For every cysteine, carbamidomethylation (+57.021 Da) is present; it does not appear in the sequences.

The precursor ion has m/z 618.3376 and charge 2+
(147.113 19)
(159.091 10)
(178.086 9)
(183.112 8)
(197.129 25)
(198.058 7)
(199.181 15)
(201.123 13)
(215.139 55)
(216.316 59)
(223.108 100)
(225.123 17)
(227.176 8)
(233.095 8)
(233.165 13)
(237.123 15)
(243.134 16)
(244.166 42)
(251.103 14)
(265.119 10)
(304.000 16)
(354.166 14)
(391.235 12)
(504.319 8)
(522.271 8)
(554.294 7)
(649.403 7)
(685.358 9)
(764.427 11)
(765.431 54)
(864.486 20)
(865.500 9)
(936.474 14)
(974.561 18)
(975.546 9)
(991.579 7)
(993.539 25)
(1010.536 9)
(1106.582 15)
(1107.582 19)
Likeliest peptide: EIEVGGFLFPK
Assignment confidence: near certain
PTMs: none | Monoisotopic mass: 1234.6598 Da | Error: +0.7 ppm | Explained intensity: 35% | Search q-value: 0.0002 | Species: Bos taurus | Observed mass: 1234.661 Da
Peak assignments: 147.113 y1 | 215.139 a2 | 225.123 b2-H2O | 243.134 b2 | 244.166 y2 | 354.166 b3-H2O | 391.235 y3 | 504.319 y4 | 765.431 y7 | 993.539 y9

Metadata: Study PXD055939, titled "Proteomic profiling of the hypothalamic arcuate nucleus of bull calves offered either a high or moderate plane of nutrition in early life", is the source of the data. The material is from Bos taurus. Conditions of this sample: material: hypothalamic arcuate nucleus. Enzymatic digestion was performed using trypsin. MS instrument: Q Exactive HF | fragmentation: HCD.